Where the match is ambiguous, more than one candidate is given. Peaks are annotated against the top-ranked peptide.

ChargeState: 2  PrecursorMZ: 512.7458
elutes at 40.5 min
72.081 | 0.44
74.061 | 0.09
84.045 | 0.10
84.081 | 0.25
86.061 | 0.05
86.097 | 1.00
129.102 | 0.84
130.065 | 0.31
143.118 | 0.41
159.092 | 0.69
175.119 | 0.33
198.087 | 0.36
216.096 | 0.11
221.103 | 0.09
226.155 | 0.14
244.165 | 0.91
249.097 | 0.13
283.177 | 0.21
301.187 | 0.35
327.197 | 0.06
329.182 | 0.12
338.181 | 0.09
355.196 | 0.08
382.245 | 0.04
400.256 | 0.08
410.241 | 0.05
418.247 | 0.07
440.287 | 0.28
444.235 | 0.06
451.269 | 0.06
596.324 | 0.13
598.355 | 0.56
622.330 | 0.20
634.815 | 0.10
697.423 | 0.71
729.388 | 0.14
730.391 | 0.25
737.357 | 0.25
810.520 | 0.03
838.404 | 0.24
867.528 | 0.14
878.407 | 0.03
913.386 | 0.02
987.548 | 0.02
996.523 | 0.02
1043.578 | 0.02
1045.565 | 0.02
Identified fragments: 74.061 T immonium, 86.097 L/I immonium, 159.092 W immonium, 175.119 y1, 338.181 y2, 451.269 y3, 622.330 y5, 737.357 y6, 838.404 y7
Possible peptides:
1. WTDGNLYR	0.99
Elemental formula: C46H65N13O14; Theoretical neutral mass: 1023.4774 Da; Intensity explained: 28%; Bond coverage: 6 of 7; From protein: Lysine-specific demethylase 4B (Kdm4b, Q91VY5); Position in protein: 975-982; Precursor neutral mass: 1023.477 Da
Likely interfering peptide: GTGIVSAPVPK, 2+, precursor 513.30. Ions: 216.096 b3, 244.165 y2, 329.182 b4, 440.287 y4, 598.355 y6, 697.423 y7, 867.528 y9

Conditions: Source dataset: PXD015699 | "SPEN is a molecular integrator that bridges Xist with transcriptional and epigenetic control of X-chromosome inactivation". In terms of species, the sample is from Mus musculus. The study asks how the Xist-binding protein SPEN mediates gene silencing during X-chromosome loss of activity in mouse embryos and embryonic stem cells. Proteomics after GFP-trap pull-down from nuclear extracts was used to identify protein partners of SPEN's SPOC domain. Sample conditions: material: nuclear extract; extract: GFP-trap immunoprecipitate. The enzyme used for digestion was trypsin. The fragmentation method was HCD, and the measurements were made on Q Exactive HF-X.